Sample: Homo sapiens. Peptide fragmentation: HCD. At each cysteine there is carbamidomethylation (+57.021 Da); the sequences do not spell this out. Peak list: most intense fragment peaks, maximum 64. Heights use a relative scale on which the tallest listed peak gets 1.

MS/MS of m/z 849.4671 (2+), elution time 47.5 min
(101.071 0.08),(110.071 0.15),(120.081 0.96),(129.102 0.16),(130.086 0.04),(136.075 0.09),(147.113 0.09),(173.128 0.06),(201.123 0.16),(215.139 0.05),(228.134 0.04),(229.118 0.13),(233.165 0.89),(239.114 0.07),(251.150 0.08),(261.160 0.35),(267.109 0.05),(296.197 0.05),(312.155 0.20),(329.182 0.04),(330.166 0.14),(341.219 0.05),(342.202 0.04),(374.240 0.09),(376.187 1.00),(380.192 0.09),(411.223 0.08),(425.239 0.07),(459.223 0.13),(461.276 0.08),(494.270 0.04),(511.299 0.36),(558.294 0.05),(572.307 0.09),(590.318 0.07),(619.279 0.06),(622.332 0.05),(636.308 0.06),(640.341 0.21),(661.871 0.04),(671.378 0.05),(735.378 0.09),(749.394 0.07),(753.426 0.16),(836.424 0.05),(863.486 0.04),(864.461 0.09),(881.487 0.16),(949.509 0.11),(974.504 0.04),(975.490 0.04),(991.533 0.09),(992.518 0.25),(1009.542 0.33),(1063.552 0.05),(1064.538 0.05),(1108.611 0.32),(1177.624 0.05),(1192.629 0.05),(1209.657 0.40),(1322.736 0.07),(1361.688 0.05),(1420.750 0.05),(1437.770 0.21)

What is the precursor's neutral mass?
In daltons, 1696.920, from (m/z − 1.00728) × 2.

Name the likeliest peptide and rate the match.
1. FLDLTVQQIEHLNK, probability 99%

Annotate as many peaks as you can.
101.071	Q immonium
110.071	H immonium
120.081	F immonium
129.102	y1-H2O
130.086	y1-NH3
147.113	y1
173.128	internal TV-CO
201.123	internal TV
215.139	internal LT
228.134	internal VQ
229.118	internal LD
233.165	a2
239.114	internal EH-CO
251.150	internal HL
261.160	b2
267.109	internal EH
312.155	internal DLT-H2O
329.182	internal TVQ
330.166	internal DLT
342.202	internal LDL
374.240	y3
376.187	b3
380.192	internal IEH
494.270	y4-NH3
511.299	y4
572.307	b5-H2O
590.318	b5
622.332	y5-H2O
640.341	y5
661.871	y11++
671.378	b6-H2O
753.426	y6
864.461	y7-NH3
881.487	y7
991.533	y8-H2O
992.518	y8-NH3
1009.542	y8
1108.611	y9
1192.629	y10-NH3
1209.657	y10
1322.736	y11
1420.750	b12-NH3
1437.770	b12

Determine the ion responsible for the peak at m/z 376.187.
What appears at m/z 376.187 is b3, namely the first 3 residues (FLD), charge 1+.